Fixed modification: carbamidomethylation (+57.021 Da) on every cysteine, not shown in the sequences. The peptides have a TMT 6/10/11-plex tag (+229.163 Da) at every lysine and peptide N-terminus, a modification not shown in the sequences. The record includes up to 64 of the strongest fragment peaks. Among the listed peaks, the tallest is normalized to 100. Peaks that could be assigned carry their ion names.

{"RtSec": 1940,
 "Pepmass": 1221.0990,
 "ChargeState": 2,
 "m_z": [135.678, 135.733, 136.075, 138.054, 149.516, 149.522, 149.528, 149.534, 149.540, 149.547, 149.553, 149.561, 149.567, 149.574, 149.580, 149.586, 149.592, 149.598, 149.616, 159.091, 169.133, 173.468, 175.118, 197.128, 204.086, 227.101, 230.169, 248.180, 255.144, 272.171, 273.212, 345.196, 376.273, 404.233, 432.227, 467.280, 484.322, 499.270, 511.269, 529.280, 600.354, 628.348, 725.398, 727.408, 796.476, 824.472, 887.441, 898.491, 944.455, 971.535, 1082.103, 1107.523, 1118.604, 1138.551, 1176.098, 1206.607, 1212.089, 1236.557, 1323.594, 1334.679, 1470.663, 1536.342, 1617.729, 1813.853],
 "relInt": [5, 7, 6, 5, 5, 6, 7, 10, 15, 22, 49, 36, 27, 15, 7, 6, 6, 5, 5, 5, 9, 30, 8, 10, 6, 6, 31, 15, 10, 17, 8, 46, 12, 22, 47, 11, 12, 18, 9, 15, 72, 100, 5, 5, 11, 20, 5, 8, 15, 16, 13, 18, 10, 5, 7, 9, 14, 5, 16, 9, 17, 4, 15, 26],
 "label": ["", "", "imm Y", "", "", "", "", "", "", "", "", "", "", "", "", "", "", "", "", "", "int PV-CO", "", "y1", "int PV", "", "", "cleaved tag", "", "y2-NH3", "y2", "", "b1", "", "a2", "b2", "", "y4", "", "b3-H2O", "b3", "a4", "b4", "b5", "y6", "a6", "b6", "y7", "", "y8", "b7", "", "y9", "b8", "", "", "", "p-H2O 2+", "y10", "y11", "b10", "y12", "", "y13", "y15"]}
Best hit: DSPVPVFFSEYGCNEVLPR
Estimated probability: 99%
Other possibilities: none
PTMs: only the fixed ones; Formula: C108[13C]4H166N25[15N]O33S; Calculated mass: 2440.1936 Da; Error: -4.2 ppm; Share of listed intensity explained: 61%; Bond coverage: 16 of 18; Protein match: 1,3-beta-glucanosyltransferase (CTHT_0015980, G0S249); Precursor neutral mass: 2440.183 Da

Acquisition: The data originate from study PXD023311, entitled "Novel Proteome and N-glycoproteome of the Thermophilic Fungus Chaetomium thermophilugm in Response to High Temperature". Material from Thermochaetoides thermophila was analysed. The enzyme used for digestion was trypsin. Peptides were fragmented with HCD and the spectra were recorded on Q Exactive Plus.